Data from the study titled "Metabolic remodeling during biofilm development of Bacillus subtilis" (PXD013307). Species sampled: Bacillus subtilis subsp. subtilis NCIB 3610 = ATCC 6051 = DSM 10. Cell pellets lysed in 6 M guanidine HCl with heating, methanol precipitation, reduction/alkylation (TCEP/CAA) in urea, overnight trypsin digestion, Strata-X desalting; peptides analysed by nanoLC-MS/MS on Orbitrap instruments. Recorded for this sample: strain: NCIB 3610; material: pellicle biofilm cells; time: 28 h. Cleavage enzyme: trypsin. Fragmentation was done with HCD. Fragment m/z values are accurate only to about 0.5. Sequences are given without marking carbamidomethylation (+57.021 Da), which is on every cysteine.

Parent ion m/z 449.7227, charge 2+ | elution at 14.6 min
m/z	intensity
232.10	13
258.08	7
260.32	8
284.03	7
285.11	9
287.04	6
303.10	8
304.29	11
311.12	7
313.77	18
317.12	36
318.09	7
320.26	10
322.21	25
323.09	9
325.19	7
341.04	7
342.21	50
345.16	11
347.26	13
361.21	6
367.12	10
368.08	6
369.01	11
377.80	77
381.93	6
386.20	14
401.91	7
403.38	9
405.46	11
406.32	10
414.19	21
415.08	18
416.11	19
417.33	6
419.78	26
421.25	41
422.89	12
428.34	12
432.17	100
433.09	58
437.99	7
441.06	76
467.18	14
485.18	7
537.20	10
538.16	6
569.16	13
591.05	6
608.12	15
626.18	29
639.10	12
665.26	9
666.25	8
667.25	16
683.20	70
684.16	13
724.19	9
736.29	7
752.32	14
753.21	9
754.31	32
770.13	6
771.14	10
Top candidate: GSAGGHN[+0.9840]GIK
Probability correct: 0.95
Runners-up: nothing close
Modified residues: deamidation on N7
Calculated monoisotopic mass: 897.4304 Da
Precursor mass error: +0.4 ppm
Share of listed intensity explained: 56%
Stretches of unproven order: none
Assigned peaks: y2 at 260.32 | y5^2 at 285.11 | y6^2 at 313.77 | y3 at 317.12 | y7^2 at 342.21 | y8^2 at 377.80 | y4-H2O at 414.19 | y9^2 at 421.25 | y4 at 432.17 | parent-H2O^2 at 441.06 | b6 at 467.18 | y5 at 569.16 | y6 at 626.18 | b8 at 639.10 | y7 at 683.20 | y7 M+1 at 684.16 | y8-H2O at 736.29 | b9 at 752.32 | b9 M+1 at 753.21 | y8 at 754.31